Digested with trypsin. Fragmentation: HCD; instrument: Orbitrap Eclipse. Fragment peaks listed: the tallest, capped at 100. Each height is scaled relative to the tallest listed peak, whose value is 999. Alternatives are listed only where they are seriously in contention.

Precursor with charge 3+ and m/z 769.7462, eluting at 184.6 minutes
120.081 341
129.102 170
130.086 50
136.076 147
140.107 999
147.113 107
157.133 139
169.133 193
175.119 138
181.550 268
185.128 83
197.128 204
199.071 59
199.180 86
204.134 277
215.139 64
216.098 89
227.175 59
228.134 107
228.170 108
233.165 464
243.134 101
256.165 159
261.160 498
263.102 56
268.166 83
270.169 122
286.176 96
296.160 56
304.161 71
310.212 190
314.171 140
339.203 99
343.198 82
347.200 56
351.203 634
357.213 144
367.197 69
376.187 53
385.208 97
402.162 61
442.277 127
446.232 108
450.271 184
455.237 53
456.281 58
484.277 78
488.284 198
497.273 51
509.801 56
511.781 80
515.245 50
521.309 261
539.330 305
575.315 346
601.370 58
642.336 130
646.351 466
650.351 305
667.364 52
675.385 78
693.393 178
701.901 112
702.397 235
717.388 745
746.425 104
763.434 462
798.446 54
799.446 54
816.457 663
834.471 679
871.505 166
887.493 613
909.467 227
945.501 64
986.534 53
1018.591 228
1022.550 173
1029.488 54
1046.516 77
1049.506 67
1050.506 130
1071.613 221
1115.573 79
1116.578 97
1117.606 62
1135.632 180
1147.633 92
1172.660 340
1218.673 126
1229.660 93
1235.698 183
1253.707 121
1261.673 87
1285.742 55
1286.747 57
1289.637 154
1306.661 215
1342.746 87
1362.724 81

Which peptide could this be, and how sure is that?
LFIGGLNTETNEK[Propionyl]ALEAVFGK [0.90]

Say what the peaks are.
y1 147.113, y2 204.134, y3 351.203, y4 450.271, y5 521.309, y6 650.351, y7 763.434, y8 834.471, y9 1018.591, y9++ 509.801, y10 1147.633, y11 1261.673, y12 1362.724, b2 261.160, b5 488.284, b6 601.370, b8 816.457, b9 945.501, b12 1289.637, y1-H2O 129.102, y1-NH3 130.086, b8-H2O 798.446, a2 233.165, int(IGG) 228.134, int(ALE-H2O) 296.160, int(ALE) 314.171, int(EK[Propionyl]A-H2O) 367.197, int(EK[Propionyl]A) 385.208, imm. F 120.081, b8-H2O iso1 799.446